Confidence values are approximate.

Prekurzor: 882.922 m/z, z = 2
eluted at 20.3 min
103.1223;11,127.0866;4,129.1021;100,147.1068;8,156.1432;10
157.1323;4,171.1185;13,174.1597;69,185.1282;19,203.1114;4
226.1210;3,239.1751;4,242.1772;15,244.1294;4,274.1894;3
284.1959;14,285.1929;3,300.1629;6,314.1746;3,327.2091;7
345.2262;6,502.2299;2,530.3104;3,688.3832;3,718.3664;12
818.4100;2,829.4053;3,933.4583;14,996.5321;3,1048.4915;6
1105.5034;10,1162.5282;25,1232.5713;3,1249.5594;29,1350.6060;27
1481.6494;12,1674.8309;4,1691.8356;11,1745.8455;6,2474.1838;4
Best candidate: IAVMTSGGDSQGMNAAVR [99%]
Modified residues: none
Chemical formula: C70H121N23O26S2
Share of listed intensity explained: 38%
Peak labels: y2 at 274.1894 | y3 at 345.2262 | y5 at 530.3104 | y7 at 718.3664 | y9 at 933.4583 | y10 at 1048.4915 | y11 at 1105.5034 | y12 at 1162.5282 | y13 at 1249.5594 | y14 at 1350.6060 | y15 at 1481.6494 | b2 at 185.1282 | b3 at 284.1959 | y8-NH3 at 829.4053 | a2 at 157.1323

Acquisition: Proteolysis: trypsin.